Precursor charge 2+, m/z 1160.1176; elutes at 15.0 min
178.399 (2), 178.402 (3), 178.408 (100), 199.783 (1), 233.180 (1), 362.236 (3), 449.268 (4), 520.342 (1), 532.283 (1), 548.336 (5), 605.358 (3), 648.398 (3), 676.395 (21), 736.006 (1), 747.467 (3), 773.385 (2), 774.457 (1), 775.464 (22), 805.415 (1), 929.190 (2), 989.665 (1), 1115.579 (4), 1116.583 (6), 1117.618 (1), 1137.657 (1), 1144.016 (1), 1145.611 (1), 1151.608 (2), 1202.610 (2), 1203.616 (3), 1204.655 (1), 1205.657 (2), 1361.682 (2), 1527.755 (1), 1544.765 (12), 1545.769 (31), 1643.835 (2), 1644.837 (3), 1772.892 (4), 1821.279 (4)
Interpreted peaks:
* 532.28 = y6
* 805.42 = y9
* 1115.58 = y13
* 1202.61 = y14
* 1544.77 = y18
* 1643.84 = y19
* 362.24 = b1
* 449.27 = b2
* 548.34 = b3
* 605.36 = b4
* 676.40 = b5
* 775.46 = b6
* 1117.62 = b10
* 1204.66 = b11
* 520.34 = a3
* 648.40 = a5
* 747.47 = a6
* 1151.61 = precursor-NH3^2
* 1203.62 = y14+i
Putative peptide: (+304.21)-GSVGAVPSGTSPGGVATTAAAGSR 90%
Calculated mass: 2318.2151 Da
Precursor mass error: +2.4 ppm
Share of listed intensity explained: 36%
Backbone bonds with an ion: 10 of 23
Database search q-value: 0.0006
Protein: NF-X1-type zinc finger protein NFXL1 (NFXL1, Q6ZNB6)
Position in protein: 40-63
Protein's organism: Homo sapiens
Measured neutral mass: 2318.221 Da

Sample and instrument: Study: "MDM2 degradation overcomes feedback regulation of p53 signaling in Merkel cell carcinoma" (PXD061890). Origin (species): Homo sapiens. For digestion, trypsin was used. Instrument used: Orbitrap Fusion Lumos. Fragmentation used: HCD.